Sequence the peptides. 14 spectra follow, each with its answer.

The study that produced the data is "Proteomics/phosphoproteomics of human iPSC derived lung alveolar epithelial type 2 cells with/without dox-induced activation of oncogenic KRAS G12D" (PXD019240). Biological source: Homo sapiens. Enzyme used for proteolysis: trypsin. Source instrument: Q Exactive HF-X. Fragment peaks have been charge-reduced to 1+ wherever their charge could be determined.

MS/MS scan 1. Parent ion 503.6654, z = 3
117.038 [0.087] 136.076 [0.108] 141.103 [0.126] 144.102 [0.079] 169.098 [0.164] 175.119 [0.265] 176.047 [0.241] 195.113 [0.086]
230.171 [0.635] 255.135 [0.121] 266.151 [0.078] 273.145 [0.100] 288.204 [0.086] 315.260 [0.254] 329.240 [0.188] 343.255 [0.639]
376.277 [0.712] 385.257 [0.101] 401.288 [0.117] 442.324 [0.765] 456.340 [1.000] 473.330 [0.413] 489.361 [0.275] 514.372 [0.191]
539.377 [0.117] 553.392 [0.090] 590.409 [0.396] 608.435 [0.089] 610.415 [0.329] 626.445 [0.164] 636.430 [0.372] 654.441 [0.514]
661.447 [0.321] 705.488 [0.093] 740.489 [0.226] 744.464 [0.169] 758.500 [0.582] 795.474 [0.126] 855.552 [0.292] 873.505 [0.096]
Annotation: 456.340: b2, 376.277: y1, 343.255: b1, 230.171: whole tag, 758.500: y5, 654.441: b4, 590.409: y3, 636.430: b4-H2O, 661.447: y4, 855.552: y6, 489.361: y2, 315.260: a1, 740.489: y5-H2O, 626.445: a4, 169.098: int(PA), 141.103: int(PA-CO), 553.392: b3, 195.113: int(PP), 266.151: int(PPA)
Leading candidate: [TMT6plex]-ILPTPPATLK[TMT6plex] (high)
Monoisotopic mass: 1507.9743 Da
Bond coverage: 9 of 9

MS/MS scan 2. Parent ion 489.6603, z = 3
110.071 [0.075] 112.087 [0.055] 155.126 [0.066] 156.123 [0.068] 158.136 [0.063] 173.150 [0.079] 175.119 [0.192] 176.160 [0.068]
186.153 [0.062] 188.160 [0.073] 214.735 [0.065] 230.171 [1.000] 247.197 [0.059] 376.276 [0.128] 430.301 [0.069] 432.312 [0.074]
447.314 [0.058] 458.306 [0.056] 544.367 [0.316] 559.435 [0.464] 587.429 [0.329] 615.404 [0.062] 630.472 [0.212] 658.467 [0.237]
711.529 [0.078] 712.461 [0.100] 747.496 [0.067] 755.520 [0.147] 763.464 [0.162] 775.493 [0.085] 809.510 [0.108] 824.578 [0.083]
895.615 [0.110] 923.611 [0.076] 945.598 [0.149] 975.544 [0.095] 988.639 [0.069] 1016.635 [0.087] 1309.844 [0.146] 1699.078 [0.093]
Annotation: 230.171: whole tag, 559.435: a1, 587.429: b1, 544.367: y3, 658.467: b2, 630.472: a2, 755.520: b3, 376.276: y1, 895.615: a5, 809.510: y6, 712.461: y5, 923.611: b5, 615.404: y4, 447.314: y2
Leading candidate: [TMT6plex]-K[TMT6plex]APPAPAK[TMT6plex] (high)
Monoisotopic mass: 1465.9589 Da
Bond coverage: 7 of 7

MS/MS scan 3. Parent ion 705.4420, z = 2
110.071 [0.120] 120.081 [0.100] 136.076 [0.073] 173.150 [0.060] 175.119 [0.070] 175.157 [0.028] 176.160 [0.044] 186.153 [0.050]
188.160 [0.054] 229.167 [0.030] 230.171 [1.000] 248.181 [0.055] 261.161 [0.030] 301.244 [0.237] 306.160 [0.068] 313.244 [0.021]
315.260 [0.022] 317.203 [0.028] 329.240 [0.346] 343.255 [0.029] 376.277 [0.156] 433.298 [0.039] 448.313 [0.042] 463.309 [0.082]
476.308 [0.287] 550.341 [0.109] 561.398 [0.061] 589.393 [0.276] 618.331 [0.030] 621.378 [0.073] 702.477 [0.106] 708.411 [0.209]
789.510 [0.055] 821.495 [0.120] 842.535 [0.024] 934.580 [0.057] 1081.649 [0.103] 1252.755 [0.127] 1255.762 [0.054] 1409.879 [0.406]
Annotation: 230.171: whole tag, 1409.879: precursor, 329.240: b1, 476.308: b2, 589.393: b3, 301.244: a1, 708.411: y5, 376.277: y1, 821.495: y6, 550.341: y3, 702.477: b4, 1081.649: y8, 120.081: F immonium, 463.309: y2, 621.378: y4, 561.398: a3, 934.580: y7, 789.510: b5, 448.313: a2, 261.161: int(FL), 842.535: b6-H2O
Leading candidate: [TMT6plex]-VFLISASSK[TMT6plex] (high)
Monoisotopic mass: 1408.8695 Da
Bond coverage: 8 of 8

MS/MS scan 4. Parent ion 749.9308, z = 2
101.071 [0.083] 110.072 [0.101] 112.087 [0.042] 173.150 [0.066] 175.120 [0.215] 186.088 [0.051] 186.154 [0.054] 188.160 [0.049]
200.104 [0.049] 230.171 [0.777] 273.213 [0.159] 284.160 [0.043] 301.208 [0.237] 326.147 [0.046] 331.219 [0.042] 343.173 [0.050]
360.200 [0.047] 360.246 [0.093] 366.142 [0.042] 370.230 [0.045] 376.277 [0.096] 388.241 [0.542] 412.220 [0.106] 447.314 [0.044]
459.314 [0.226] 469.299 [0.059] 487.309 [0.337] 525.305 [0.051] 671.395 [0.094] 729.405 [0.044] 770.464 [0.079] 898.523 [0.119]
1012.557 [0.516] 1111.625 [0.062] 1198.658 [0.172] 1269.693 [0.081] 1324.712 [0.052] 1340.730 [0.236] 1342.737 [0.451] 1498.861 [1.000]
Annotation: 1498.861: precursor, 230.171: whole tag, 388.241: b2, 1012.557: y9, 487.309: b3, 301.208: b1, 459.314: a3, 175.120: y1, 1198.658: y11, 273.213: a1, 898.523: b7, 412.220: int(PSVQ), 671.395: b5, 360.246: a2, 101.071: Q immonium, 770.464: b6, 1111.625: y10, 469.299: b3-H2O, 186.088: int(QG), 525.305: int(PSVQI), 343.173: y3-NH3, 360.200: y3, 370.230: b2-H2O, 729.405: y6, 284.160: int(SVP), 112.087: R-NH3 immonium
Leading candidate: [TMT6plex]-ASVPSVQIQGQR (high)
Monoisotopic mass: 1497.8466 Da
Bond coverage: 8 of 11

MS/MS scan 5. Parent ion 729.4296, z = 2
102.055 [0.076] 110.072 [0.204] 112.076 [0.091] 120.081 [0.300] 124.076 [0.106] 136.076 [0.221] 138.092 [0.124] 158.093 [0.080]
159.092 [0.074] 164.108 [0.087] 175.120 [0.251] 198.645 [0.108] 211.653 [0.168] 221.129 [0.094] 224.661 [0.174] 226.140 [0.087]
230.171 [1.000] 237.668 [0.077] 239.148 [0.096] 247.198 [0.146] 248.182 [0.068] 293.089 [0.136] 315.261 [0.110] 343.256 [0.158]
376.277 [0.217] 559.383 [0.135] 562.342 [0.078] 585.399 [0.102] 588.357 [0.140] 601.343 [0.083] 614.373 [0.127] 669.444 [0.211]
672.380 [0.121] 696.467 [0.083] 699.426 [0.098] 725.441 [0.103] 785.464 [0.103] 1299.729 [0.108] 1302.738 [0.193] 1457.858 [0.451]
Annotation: 230.171: whole tag, 1457.858: precursor, 175.120: y1, 343.256: b1, 672.380: b4, 315.261: a1, 785.464: b5, 601.343: b3, 158.093: y1-NH3, 102.055: E immonium
Leading candidate: [TMT6plex]-LEEAILGSIGAR (fairly high)
Monoisotopic mass: 1456.8452 Da
Bond coverage: 5 of 11

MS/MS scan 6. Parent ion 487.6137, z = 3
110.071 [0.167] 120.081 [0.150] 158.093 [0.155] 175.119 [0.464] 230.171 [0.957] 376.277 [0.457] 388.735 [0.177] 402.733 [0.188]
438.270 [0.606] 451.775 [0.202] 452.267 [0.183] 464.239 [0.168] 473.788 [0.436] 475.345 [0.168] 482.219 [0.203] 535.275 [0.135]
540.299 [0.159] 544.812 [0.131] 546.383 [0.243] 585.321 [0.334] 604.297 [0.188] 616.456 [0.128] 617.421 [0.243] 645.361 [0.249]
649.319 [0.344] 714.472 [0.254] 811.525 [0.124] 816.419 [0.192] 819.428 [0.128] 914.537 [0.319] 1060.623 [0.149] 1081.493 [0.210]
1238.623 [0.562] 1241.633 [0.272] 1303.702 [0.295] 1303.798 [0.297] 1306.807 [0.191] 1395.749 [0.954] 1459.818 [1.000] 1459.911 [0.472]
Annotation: 230.171: whole tag, 376.277: y1, 649.319: b4, 585.321: b4-CH4SO, 714.472: y5, 546.383: y3, 617.421: y4, 475.345: y2, 464.239: b2, 535.275: b3, 811.525: y6
Leading candidate: [TMT6plex]-SM[Oxidation]ANPPAAVK[TMT6plex] selected as M+1 (fairly high)
Monoisotopic mass: 1458.8270 Da
Bond coverage: 8 of 9

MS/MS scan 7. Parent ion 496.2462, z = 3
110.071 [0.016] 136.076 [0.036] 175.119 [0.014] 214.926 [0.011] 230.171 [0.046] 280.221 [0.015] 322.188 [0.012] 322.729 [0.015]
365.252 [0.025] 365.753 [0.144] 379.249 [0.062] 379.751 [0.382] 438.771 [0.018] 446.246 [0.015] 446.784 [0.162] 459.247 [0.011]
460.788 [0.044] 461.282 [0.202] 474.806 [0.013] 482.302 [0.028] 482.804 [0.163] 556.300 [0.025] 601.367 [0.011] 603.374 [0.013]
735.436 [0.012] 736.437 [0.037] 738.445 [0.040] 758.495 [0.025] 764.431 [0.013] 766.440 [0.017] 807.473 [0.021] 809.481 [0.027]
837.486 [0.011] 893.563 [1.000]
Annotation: 230.171: whole tag, 556.300: y4, 110.071: H immonium, 446.246: b2, 175.119: y1, 322.188: y2, 459.247: y3
Leading candidate: [TMT6plex]-SEQQDNPHFR (fairly high)
Monoisotopic mass: 1485.7163 Da
Bond coverage: 5 of 9

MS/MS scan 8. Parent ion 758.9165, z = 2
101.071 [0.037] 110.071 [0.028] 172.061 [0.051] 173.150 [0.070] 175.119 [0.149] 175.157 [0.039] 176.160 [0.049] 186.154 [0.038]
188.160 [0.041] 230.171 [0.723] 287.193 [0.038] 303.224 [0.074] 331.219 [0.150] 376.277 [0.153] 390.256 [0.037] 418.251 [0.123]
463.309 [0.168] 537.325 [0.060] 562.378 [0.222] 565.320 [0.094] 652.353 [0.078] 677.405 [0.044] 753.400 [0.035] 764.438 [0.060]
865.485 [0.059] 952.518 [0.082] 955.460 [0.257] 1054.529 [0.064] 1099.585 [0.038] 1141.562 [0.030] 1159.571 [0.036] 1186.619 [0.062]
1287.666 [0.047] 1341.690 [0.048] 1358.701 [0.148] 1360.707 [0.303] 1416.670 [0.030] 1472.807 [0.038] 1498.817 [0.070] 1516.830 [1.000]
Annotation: 1516.830: precursor, 230.171: whole tag, 955.460: b7, 562.378: y3, 463.309: y2, 376.277: y1, 331.219: b1, 418.251: b2, 565.320: b3, 952.518: y7, 652.353: b4, 303.224: a1, 1054.529: b8, 1186.619: y9, 764.438: y5, 537.325: a3, 865.485: y6, 677.405: y4, 1099.585: y8, 390.256: a2, 753.400: b5, 1141.562: b9
Leading candidate: [TMT6plex]-TSFSTSDVSK[TMT6plex] (high)
Monoisotopic mass: 1515.8186 Da
Bond coverage: 9 of 9

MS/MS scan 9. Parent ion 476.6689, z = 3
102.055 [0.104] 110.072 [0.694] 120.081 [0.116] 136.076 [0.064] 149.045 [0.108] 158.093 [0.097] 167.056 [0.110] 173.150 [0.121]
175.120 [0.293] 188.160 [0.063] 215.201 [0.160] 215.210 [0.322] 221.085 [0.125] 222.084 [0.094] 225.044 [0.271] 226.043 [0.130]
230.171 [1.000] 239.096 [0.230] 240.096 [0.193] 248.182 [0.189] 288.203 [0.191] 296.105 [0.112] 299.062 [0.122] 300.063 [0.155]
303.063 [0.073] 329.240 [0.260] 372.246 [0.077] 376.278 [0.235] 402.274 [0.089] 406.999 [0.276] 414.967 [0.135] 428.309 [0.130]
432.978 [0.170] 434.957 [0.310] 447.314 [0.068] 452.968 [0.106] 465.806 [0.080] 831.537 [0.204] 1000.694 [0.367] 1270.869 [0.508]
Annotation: 230.171: whole tag, 1000.694: y5, 329.240: b1, 376.278: y1, 428.309: b2, 447.314: y2
Leading candidate: [TMT6plex]-VVPVK[TMT6plex]AK[TMT6plex] (fairly high)
Monoisotopic mass: 1426.9844 Da
Bond coverage: 4 of 6

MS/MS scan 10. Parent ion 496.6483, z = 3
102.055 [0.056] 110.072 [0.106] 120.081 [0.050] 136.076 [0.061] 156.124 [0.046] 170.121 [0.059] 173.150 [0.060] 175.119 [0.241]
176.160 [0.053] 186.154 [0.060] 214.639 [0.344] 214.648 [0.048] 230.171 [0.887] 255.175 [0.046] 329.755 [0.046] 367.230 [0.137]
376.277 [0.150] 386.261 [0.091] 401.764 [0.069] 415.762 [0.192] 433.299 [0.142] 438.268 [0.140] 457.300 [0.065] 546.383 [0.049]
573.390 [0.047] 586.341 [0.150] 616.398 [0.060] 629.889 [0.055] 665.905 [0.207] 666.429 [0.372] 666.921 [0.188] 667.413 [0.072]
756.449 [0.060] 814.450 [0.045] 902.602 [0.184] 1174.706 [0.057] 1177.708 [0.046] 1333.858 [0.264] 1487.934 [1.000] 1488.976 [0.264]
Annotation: 1487.934: precursor, 230.171: whole tag, 175.119: y1, 902.602: y6, 586.341: b4, 386.261: b2, 457.300: b3, 756.449: b6, 616.398: y3-NH3, 102.055: E immonium
Leading candidate: [TMT6plex]-GVAELGVTK[TMT6plex]R (fairly high)
Monoisotopic mass: 1486.9237 Da
Bond coverage: 5 of 9

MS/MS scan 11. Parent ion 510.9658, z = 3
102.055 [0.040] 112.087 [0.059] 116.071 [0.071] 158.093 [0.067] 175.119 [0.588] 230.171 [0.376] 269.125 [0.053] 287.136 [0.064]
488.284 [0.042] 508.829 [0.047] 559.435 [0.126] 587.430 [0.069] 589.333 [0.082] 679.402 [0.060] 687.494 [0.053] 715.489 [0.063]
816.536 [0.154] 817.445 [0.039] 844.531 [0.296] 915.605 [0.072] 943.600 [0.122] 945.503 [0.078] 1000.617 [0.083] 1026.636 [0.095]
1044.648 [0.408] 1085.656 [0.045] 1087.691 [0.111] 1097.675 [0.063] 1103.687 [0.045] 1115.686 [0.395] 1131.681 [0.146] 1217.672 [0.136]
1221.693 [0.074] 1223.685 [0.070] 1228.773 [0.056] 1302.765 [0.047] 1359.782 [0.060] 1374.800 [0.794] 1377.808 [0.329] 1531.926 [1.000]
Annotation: 175.119: y1, 230.171: whole tag, 158.093: y1-NH3, 287.136: y2-NH3, 112.087: R-NH3 immonium, 508.829: b5(2+), 102.055: E immonium
Leading candidate: [TMT6plex]-VK[TMT6plex]C[Carbamidomethyl]LGNPER (fairly high)
Monoisotopic mass: 1529.8754 Da
Bond coverage: 2 of 8

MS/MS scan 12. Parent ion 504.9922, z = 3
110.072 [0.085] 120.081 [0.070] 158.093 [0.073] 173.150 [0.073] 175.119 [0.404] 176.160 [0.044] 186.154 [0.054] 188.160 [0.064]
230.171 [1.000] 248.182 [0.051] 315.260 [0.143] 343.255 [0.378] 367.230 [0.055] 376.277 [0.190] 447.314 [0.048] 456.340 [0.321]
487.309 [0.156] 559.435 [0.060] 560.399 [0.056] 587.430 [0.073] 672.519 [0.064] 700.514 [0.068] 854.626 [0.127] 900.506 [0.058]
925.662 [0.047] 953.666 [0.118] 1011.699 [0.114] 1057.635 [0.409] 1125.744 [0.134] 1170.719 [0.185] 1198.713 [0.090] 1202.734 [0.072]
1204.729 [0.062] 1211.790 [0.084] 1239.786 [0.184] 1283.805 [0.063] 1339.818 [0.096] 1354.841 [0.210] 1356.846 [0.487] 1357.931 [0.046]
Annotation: 230.171: whole tag, 1057.635: y7, 175.119: y1, 343.255: b1, 456.340: b2, 1170.719: y8, 1239.786: b7, 315.260: a1, 1125.744: b6, 1011.699: b5, 1211.790: a7, 158.093: y1-NH3
Leading candidate: [TMT6plex]-LLPTK[TMT6plex]NNVR (high)
Monoisotopic mass: 1511.9553 Da
Bond coverage: 6 of 8

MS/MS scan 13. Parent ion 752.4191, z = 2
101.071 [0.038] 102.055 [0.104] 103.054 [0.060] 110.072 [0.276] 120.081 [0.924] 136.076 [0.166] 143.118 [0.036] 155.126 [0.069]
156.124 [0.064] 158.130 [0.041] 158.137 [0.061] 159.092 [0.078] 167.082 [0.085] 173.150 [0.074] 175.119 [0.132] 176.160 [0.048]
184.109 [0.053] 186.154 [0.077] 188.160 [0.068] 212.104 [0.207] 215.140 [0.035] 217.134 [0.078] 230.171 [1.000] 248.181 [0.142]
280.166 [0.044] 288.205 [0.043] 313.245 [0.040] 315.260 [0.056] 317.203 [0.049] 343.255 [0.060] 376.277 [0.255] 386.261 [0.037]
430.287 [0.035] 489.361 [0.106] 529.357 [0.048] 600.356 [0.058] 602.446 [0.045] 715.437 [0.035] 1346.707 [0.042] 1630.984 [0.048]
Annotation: 230.171: whole tag, 136.076: Y immonium, 175.119: y1, 159.092: W immonium, 317.203: b1, 529.357: b3, 715.437: b4, 430.287: b2
Leading candidate: [TMT6plex]-SIVWYPPWAR (fairly high)
Monoisotopic mass: 1502.8237 Da
Bond coverage: 5 of 9

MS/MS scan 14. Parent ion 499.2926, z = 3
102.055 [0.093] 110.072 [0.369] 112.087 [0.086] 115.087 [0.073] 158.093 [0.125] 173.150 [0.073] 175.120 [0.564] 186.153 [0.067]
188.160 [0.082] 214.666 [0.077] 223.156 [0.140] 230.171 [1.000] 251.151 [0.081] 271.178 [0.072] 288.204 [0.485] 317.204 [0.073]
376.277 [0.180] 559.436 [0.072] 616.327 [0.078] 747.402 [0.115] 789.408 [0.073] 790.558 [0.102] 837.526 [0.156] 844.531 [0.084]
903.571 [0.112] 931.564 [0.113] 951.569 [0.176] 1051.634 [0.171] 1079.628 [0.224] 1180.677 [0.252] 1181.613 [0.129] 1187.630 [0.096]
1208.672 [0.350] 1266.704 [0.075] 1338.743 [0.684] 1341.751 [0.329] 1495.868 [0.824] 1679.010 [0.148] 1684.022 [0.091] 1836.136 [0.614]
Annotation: 230.171: whole tag, 1495.868: precursor, 175.120: y1, 288.204: y2, 1208.672: b6, 1180.677: a6, 1079.628: b5, 951.569: b4, 1051.634: a5, 837.526: b3, 158.093: y1-NH3, 102.055: E immonium, 112.087: R-NH3 immonium, 317.204: b1, 271.178: y2-NH3
Leading candidate: [TMT6plex]-SYK[TMT6plex]NQELR (high)
Monoisotopic mass: 1494.8560 Da
Bond coverage: 6 of 7